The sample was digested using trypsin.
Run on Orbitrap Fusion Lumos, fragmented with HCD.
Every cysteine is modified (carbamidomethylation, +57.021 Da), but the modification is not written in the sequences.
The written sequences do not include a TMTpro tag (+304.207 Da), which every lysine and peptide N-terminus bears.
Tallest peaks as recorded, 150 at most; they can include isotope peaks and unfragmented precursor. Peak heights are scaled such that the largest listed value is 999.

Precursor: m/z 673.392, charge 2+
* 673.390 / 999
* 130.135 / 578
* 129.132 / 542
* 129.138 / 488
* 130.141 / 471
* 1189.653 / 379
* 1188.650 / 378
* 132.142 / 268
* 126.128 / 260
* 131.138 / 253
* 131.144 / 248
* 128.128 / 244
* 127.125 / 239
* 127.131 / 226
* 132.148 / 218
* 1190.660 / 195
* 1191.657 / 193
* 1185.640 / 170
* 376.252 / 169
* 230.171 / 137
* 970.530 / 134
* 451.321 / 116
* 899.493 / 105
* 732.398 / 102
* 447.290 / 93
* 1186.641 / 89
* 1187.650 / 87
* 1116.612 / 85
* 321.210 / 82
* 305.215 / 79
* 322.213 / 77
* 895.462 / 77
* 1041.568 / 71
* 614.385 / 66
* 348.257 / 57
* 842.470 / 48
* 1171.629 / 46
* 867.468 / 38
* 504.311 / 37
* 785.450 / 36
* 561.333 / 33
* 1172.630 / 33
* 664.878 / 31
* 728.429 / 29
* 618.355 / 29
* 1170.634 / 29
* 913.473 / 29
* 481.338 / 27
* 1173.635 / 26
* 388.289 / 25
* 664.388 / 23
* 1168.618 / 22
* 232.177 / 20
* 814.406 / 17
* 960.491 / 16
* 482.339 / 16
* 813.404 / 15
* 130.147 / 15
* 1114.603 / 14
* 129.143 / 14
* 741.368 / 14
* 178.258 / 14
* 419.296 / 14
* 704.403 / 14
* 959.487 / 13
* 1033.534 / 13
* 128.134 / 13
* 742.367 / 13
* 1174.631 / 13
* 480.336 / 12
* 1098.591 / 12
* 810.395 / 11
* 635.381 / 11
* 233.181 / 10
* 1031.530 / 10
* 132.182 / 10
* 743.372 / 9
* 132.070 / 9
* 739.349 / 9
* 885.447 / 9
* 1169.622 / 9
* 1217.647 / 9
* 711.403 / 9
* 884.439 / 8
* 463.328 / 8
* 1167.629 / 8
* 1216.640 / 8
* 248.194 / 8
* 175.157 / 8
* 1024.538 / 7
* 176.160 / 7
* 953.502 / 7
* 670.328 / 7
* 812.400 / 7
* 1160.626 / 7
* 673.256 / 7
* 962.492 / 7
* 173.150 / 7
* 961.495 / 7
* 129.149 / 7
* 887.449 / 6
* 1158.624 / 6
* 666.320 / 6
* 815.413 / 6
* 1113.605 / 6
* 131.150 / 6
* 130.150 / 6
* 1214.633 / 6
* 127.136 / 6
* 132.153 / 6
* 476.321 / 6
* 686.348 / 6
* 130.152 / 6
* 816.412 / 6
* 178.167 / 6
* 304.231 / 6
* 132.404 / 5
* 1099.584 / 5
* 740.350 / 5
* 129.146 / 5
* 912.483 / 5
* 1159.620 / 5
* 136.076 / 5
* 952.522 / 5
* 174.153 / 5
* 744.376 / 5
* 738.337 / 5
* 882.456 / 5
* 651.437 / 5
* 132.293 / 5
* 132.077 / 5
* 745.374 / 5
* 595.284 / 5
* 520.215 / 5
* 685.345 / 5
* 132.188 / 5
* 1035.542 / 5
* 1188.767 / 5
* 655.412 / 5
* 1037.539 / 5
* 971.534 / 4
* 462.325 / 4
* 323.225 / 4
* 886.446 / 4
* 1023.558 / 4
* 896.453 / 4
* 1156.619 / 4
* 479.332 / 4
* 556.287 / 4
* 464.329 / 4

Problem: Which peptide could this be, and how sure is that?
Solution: AAGGGNYK (99%)

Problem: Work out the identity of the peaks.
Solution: y1 451.321, y2 614.385, y3 728.429, y4 785.450, y5 842.470, y6 899.493, y7 970.530, b1 376.252, b2 447.290, b3 504.311, b4 561.333, b5 618.355, b6 732.398, b7 895.462, y3-NH3 711.403, y7-NH3 953.502, a1 348.257, a2 419.296, a3 476.321, a6 704.403, a7 867.468, p-H2O++ 664.388, p-NH3++ 664.878, p++ 673.390, imm Y 136.076, whole tag 305.215, tag reporter 126.128, tag reporter 127.125, tag reporter 127.131, tag reporter 127.136, tag reporter 128.128, tag reporter 128.134, tag reporter 129.132, tag reporter 129.138, tag reporter 129.143, tag reporter 130.135, tag reporter 130.141, tag reporter 130.147, tag reporter 131.138, tag reporter 131.144, tag reporter 131.150, tag reporter 132.142, tag reporter 132.148, tag reporter 132.153, y7 13C 971.534

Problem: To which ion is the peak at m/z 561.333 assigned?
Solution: For m/z 561.333, the assignment is b4: the first 4 residues (AAGG), charge 1+.